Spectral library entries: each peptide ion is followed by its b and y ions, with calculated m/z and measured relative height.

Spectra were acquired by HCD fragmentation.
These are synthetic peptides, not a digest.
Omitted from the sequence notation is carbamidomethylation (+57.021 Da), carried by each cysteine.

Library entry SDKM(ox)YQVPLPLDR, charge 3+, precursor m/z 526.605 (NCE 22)
m=175.12 h=2 "y1"
m=203.07 h=2 "b2"
m=250.65 h=7 "y4²⁺"
m=290.15 h=1 "y2"
m=321.13 h=1 "b5²⁺"
m=331.16 h=1 "b3"
m=355.71 h=44 "y6²⁺"
m=385.16 h=23 "b6²⁺"
m=405.25 h=3 "y7²⁺"
m=434.70 h=25 "b7²⁺"
m=483.22 h=8 "b8²⁺"
m=500.28 h=41 "y4"
m=539.77 h=5 "b9²⁺"
m=613.37 h=4 "y5"
m=641.26 h=2 "b5"
m=710.42 h=100 "y6"
m=769.32 h=21 "b6"
m=809.49 h=4 "y7"
m=868.39 h=24 "b7"
m=1078.52 h=2 "b9"

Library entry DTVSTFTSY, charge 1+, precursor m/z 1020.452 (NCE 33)
m=182.08 h=31 "y1"
m=217.08 h=100 "b2"
m=269.11 h=59 "y2"
m=316.15 h=84 "b3"
m=370.16 h=20 "y3"
m=403.18 h=35 "b4"
m=504.23 h=10 "b5"
m=517.23 h=6 "y4"
m=651.30 h=11 "b6"
m=752.35 h=4 "b7"

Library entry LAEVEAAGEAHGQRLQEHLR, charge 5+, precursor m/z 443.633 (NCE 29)
m=175.12 h=12 "y1"
m=185.13 h=40 "b2"
m=288.20 h=3 "y2"
m=314.17 h=37 "b3"
m=413.24 h=13 "b4"
m=425.23 h=46 "y10³⁺"
m=448.91 h=30 "y11³⁺"
m=476.28 h=3 "y7²⁺"
m=491.93 h=5 "y12³⁺"
m=510.93 h=100 "y13³⁺"
m=511.60 h=26 "b15³⁺"
m=534.61 h=75 "y14³⁺"
m=540.31 h=6 "y8²⁺"
m=542.28 h=7 "b5"
m=554.28 h=3 "b16³⁺"
m=554.30 h=3 "y4"
m=558.29 h=27 "y15³⁺"
m=568.82 h=80 "y9²⁺"
m=613.32 h=4 "b6"
m=637.35 h=49 "y10²⁺"
m=672.87 h=33 "y11²⁺"
m=710.35 h=3 "b14²⁺"
m=737.39 h=6 "y12²⁺"
m=765.90 h=39 "y13²⁺"
m=766.89 h=12 "b15²⁺"
m=795.45 h=3 "y6"
m=801.42 h=15 "y14²⁺"
m=836.93 h=7 "y15²⁺"
m=901.46 h=3 "y16²⁺"
m=941.46 h=3 "b10"

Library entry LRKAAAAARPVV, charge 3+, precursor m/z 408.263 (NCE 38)
m=118.09 h=48 "y1"
m=235.17 h=15 "b4²⁺"
m=270.19 h=22 "b2"
m=270.68 h=17 "b5²⁺"
m=314.21 h=16 "y3"
m=342.21 h=12 "y7²⁺"
m=398.29 h=32 "b3"
m=455.29 h=29 "b9²⁺"
m=469.32 h=17 "b4"
m=470.31 h=17 "y4"
m=503.82 h=13 "b10²⁺"
m=540.36 h=27 "b5"
m=541.35 h=77 "y5"
m=612.38 h=100 "y6"
m=683.42 h=47 "y7"
m=754.46 h=9 "y8"

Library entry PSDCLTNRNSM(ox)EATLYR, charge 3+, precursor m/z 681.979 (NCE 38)
m=175.12 h=100 "y1"
m=185.09 h=55 "b2"
m=300.12 h=40 "b3"
m=338.18 h=19 "y2"
m=451.27 h=21 "y3"
m=460.15 h=12 "b4"
m=552.31 h=21 "y4"
m=573.25 h=9 "b10²⁺"
m=623.35 h=50 "y5"
m=736.35 h=8 "y12²⁺"
m=752.39 h=31 "y6"
m=792.89 h=9 "y13²⁺"
m=872.91 h=8 "y14²⁺"
m=899.43 h=17 "y7"
m=930.42 h=8 "y15²⁺"
m=973.94 h=17 "y16²⁺"
m=1058.47 h=8 "b9"

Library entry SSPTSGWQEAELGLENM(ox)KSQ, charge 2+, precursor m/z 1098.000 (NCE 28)
m=147.08 h=11 "y1"
m=175.07 h=5 "b2"
m=234.11 h=13 "y2"
m=362.20 h=67 "y3"
m=373.17 h=12 "b4"
m=509.24 h=47 "y4"
m=517.23 h=10 "b6"
m=623.28 h=57 "y5"
m=703.30 h=25 "b7"
m=752.32 h=49 "y6"
m=831.36 h=18 "b8"
m=865.41 h=20 "y7"
m=868.40 h=4 "y15²⁺"
m=922.43 h=100 "y8"
m=960.41 h=16 "b9"
m=1010.97 h=52 "y18²⁺"
m=1031.44 h=12 "b10"
m=1035.51 h=51 "y9"
m=1160.49 h=15 "b11"
m=1164.56 h=24 "y10"
m=1235.59 h=38 "y11"
m=1273.57 h=9 "b12"
m=1330.59 h=7 "b13"
m=1364.64 h=24 "y12"
m=1443.68 h=4 "b14"
m=1492.69 h=17 "y13"
m=1678.77 h=6 "y14"
m=1735.80 h=10 "y15"
m=1822.83 h=7 "y16"